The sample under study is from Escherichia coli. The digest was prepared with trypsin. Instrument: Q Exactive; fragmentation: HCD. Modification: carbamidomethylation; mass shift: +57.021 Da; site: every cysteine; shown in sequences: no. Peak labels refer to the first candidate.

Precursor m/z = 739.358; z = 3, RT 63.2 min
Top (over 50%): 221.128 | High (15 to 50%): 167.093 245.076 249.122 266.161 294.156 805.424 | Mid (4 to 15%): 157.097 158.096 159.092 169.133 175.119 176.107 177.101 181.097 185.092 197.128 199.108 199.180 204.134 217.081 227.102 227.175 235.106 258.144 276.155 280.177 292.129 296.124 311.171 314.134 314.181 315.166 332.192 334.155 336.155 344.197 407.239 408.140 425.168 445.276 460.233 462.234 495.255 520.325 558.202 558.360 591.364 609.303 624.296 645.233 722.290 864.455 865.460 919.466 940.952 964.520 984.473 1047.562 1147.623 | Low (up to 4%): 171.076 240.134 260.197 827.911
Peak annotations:
- 276.155: y2
- 462.234: y3
- 609.303: y4
- 805.424: y6
- 919.466: y7
- 460.233: y7++
- 1047.562: y8
- 827.911: y13++
- 940.952: y15++
- 984.473: y16++
- 249.122: b2
- 336.155: b3
- 258.144: y2-H2O
- 221.128: a2
- 296.124: int(SPE-H2O)
- 311.171: int(NPV)
- 314.134: int(SPE)
- 344.197: int(PVF)
- 408.140: int(EDY)
- 558.202: int(PESED)
- 159.092: immonium W
Interpretation: TFSPESEDYLKNPVFWEK - firm, 99%
Bond coverage: 9 of 17
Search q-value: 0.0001
Protein match: Class B acid phosphatase (aphA, P0AE22)
Location: 87-104
Taxon: Escherichia coli
Measured neutral mass: 2215.052 Da